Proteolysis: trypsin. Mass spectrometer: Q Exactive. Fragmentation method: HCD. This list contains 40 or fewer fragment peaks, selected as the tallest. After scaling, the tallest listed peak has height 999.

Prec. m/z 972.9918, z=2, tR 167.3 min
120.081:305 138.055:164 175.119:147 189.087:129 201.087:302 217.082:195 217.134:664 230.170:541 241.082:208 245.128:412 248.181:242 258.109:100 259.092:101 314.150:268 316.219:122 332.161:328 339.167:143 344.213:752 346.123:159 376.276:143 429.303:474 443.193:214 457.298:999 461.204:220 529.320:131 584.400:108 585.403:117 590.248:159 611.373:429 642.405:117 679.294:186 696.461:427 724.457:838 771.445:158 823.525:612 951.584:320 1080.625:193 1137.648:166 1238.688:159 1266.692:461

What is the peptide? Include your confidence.
(+229.16)-NLPGLVQEGEPFSEEA (99%)

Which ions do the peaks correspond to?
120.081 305 immonium F
138.055 164 none
175.119 147 none
189.087 129 int SE-CO
201.087 302 y2-H2O
217.082 195 int SE
217.134 664 int PF-CO
230.170 541 tag ion
241.082 208 int EE-H2O
245.128 412 int PF
248.181 242 none
258.109 100 int QE
259.092 101 int EE
314.150 268 int PFS-H2O
316.219 122 a1
332.161 328 int PFS
339.167 143 none
344.213 752 b1
346.123 159 int SEE
376.276 143 none
429.303 474 a2
443.193 214 none
457.298 999 b2
461.204 220 int EPFS
529.320 131 none
584.400 108 none
585.403 117 none
590.248 159 int PFSEE
611.373 429 b4
642.405 117 none
679.294 186 y6
696.461 427 a5
724.457 838 b5
771.445 158 none
823.525 612 b6
951.584 320 b7
1080.625 193 b8
1137.648 166 b9
1238.688 159 a10
1266.692 461 b10

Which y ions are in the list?
y6.

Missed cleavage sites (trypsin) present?
It has none.

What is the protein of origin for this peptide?
Staphylococcal nuclease domain-containing protein 1 (SND1, Q7KZF4), residues 566 to 581.

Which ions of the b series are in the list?
b1, b2, b4, b5, b6, b7, b8, b9 and b10.